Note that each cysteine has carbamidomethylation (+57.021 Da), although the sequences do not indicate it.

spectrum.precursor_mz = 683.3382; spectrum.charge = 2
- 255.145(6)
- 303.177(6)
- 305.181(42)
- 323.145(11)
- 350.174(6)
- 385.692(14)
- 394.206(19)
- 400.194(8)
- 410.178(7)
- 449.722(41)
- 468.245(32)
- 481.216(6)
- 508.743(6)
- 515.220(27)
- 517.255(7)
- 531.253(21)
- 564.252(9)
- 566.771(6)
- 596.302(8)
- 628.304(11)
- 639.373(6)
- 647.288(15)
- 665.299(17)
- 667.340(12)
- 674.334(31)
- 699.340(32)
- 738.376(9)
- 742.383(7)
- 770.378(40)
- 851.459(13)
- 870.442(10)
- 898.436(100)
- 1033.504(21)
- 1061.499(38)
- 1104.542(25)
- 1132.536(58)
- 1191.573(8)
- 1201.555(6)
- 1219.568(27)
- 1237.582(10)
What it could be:
  AGRDDLAAQYASK - 0.99
Mods: none | Formula: C57H92N18O21 | Intensity explained: 84% | Bond coverage: 9 of 12 | Neutral mass: 1364.662 Da | Stretches of unproven order: A1-D4
Assigned peaks:
- 255.145(6) <?>
- 303.177(6) <?>
- 305.181(42) <y3>
- 323.145(11) <?>
- 350.174(6) <b7++>
- 385.692(14) <b8++>
- 394.206(19) <?>
- 400.194(8) <b4>
- 410.178(7) <?>
- 449.722(41) <b9++>
- 468.245(32) <y4>
- 481.216(6) <?>
- 508.743(6) <?>
- 515.220(27) <b5>
- 517.255(7) <?>
- 531.253(21) <b10++>
- 564.252(9) <?>
- 566.771(6) <b11++>
- 596.302(8) <y5>
- 628.304(11) <b6>
- 639.373(6) <?>
- 647.288(15) <?>
- 665.299(17) <?>
- 667.340(12) <y6>
- 674.334(31) <parent-H2O++>
- 699.340(32) <b7>
- 738.376(9) <y7>
- 742.383(7) <a8>
- 770.378(40) <b8>
- 851.459(13) <y8>
- 870.442(10) <a9>
- 898.436(100) <b9>
- 1033.504(21) <a10>
- 1061.499(38) <b10>
- 1104.542(25) <a11>
- 1132.536(58) <b11>
- 1191.573(8) <a12>
- 1201.555(6) <b12-H2O>
- 1219.568(27) <b12>
- 1237.582(10) <?>

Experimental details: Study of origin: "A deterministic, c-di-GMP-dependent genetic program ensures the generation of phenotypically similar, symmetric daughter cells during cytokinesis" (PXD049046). The sample was obtained from Myxococcus xanthus. Sample conditions: material: cells; treatment: biotin 100 µM and cephalexin 35 µg/ml; time: 4 h; medium: 1% CTT liquid medium; extract: streptavidin enrichment of biotinylated proteins, on-bead tryptic digest. enzyme=trypsin. MS2 spectra: HCD, acquired on Orbitrap Exploris 480.